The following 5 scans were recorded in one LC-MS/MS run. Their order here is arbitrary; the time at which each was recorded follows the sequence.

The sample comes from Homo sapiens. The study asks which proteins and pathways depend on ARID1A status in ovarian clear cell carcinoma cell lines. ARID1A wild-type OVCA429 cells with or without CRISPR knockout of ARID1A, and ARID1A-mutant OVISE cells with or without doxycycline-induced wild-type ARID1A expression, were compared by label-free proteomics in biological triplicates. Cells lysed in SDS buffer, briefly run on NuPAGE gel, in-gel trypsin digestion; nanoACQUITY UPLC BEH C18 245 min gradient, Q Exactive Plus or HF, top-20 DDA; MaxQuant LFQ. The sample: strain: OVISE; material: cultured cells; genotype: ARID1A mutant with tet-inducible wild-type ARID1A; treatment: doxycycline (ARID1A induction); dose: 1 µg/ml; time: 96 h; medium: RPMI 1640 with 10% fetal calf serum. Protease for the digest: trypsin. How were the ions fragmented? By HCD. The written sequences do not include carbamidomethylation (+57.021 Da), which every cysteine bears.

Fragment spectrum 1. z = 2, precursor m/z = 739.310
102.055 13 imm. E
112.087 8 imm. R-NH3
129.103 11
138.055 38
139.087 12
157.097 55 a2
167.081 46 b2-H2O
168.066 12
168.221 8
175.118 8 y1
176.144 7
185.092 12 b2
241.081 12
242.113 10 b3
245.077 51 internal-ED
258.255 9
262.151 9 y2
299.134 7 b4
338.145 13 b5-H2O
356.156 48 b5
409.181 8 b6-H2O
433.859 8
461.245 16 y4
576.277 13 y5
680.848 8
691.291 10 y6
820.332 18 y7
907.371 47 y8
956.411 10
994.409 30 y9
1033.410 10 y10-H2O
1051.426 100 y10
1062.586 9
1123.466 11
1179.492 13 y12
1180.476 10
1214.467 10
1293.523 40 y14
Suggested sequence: (ac)-AAGGGAGSSEDDAQSR
Match confidence: secure, 99%
Recorded at 29.9 min

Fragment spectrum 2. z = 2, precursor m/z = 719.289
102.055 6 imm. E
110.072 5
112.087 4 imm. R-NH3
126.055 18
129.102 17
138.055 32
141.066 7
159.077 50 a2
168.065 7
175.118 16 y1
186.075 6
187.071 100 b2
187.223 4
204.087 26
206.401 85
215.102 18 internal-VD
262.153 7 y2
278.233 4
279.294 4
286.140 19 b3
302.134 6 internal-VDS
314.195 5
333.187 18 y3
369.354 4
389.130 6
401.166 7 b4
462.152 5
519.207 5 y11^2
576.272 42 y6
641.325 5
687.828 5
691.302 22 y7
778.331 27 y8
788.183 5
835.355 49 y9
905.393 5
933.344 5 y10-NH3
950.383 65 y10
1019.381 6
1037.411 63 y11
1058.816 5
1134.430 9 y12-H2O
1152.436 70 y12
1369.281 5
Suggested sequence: GEVDSN(deam)GSDGGEASR
Match confidence: secure, 99%
Recorded at 30.5 min

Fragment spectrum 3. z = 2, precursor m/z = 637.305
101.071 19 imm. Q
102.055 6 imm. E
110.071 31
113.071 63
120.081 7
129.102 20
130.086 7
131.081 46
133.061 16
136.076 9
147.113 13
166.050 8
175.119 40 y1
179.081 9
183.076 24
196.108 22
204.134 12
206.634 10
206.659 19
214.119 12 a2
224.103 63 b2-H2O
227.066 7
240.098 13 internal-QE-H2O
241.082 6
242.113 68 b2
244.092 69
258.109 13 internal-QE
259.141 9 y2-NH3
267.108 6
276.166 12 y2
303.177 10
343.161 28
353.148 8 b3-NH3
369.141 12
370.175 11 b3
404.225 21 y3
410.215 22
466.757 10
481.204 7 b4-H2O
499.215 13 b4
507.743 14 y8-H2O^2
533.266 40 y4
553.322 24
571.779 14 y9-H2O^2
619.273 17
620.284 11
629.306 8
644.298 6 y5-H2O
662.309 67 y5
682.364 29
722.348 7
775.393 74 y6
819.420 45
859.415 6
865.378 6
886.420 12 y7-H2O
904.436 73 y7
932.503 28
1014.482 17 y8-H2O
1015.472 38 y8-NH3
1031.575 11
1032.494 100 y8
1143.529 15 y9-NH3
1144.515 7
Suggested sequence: (ac)-AQQELEEQTR
Match confidence: secure, 99%
Recorded at 40.4 min

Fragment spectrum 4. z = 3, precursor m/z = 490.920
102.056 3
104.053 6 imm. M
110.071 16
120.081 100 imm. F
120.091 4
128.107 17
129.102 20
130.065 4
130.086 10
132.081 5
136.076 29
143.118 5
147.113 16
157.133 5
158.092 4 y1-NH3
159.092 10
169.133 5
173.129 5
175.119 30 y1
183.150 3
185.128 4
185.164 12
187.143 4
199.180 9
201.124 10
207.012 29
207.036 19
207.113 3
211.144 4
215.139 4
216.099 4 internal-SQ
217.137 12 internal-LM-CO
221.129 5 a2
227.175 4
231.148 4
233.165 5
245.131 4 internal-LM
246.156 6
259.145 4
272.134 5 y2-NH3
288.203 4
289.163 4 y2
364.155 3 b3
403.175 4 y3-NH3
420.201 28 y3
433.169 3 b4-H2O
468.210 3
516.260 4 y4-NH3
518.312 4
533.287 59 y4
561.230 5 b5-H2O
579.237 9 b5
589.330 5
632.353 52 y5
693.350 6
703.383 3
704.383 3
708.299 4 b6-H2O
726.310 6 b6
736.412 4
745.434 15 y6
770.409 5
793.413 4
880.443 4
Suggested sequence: FTDSQFLVLMNR
Match confidence: secure, 99%
Recorded at 168.4 min

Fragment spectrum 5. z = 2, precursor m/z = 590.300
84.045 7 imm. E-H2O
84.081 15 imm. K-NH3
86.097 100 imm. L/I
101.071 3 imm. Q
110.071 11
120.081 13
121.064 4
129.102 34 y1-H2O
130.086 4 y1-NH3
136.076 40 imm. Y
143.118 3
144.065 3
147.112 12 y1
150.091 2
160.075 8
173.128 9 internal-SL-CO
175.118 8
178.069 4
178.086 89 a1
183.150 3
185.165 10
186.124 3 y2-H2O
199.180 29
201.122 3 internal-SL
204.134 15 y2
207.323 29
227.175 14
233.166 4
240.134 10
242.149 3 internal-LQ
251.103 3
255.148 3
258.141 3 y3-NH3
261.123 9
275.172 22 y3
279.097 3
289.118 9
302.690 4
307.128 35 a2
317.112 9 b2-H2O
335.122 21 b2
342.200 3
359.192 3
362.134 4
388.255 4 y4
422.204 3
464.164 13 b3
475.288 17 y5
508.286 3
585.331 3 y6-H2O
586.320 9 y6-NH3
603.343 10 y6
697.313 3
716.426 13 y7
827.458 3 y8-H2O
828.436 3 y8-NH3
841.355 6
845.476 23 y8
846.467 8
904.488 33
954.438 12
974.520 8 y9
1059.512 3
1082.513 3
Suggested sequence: (ac)-YEELQSLAGK
Match confidence: secure, 99%
Recorded at 123.8 min